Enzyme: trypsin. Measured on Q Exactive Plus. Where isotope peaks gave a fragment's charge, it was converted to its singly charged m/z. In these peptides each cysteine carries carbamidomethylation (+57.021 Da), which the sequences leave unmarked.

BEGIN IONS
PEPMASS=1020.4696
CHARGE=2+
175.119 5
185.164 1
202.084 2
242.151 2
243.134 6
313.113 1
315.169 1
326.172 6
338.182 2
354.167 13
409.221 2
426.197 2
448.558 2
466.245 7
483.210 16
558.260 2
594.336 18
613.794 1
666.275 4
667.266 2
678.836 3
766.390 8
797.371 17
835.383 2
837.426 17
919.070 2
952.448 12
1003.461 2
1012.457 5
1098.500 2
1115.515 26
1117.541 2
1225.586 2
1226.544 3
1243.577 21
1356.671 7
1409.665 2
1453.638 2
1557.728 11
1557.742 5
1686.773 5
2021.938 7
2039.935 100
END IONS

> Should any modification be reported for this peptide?
Yes; cyclisation to pyroglutamate on the N-terminus.

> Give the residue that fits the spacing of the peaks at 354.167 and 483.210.
Delta = 129.043; match: glutamate (E) (residue mass 129.043).

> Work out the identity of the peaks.
175.119 (y1), 202.084 (internal SN), 242.151 (internal LQ), 243.134 (internal EI), 315.169 (internal SNL), 326.172 (a3), 338.182 (y2), 354.167 (b3), 409.221 (y3), 466.245 (y4), 483.210 (b4), 558.260 (y10²⁺), 594.336 (y5), 666.275 (b6-H2O), 667.266 (b6-NH3), 678.836 (y12²⁺), 766.390 (y7), 797.371 (b7), 835.383 (y15-NH3²⁺), 837.426 (y8), 952.448 (y9), 1098.500 (y10-NH3), 1115.515 (y10), 1226.544 (y11-NH3), 1243.577 (y11), 1356.671 (y12), 1557.728 (y14), 1686.773 (y15), 2039.935 (prec)

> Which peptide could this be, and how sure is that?
(-17.03)-QEIESNLQYDAGDKGAYR [99%]

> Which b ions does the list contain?
b3, b4 and b7.

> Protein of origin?
Glutamine--fructose-6-phosphate aminotransferase [isomerizing] (glmS, A0A330GIN1), residues 233 to 250; number of other genes with the same peptide: 1.

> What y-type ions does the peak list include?
y1, y2, y3, y4, y5, y7, y8, y9, y10, y11, y12, y14 and y15.